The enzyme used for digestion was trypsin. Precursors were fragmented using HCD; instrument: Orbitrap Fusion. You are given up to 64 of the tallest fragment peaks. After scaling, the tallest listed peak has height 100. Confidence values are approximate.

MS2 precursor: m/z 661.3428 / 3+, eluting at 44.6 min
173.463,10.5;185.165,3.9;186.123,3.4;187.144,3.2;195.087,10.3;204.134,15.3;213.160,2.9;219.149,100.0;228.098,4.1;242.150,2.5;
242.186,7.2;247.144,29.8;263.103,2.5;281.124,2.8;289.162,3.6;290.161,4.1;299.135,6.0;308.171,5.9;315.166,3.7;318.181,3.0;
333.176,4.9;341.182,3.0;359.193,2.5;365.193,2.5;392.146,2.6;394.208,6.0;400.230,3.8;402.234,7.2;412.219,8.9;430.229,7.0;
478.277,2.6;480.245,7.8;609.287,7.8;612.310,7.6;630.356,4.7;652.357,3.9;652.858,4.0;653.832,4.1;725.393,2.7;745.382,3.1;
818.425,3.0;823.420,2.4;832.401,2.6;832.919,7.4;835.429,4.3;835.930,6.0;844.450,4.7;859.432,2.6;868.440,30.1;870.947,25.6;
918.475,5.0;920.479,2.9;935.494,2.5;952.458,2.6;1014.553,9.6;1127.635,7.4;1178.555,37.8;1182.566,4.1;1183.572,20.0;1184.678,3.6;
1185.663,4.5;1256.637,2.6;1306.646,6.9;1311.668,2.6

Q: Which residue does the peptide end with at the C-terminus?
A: Lysine, i.e. K.

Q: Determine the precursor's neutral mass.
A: With 1.00728 as the proton mass, (m/z − 1.00728) × 3 = 1981.007 Da.

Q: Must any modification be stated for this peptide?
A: No, none to report.

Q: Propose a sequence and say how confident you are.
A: FVAGSTLKPEETIEFEGK - 0.99

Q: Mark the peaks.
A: y2-H2O 186.123; y2 204.134; a2 219.149; int. LK 242.186; b2 247.144; y3-H2O 315.166; b3 318.181; y3 333.176; int. GSTL 359.193; y4 480.245; y5 609.287; y11^2 653.832; y7 823.420; y15^2 832.919; y16-H2O^2 859.432; y16^2 868.440; y8 952.458; y10 1178.555; y11 1306.646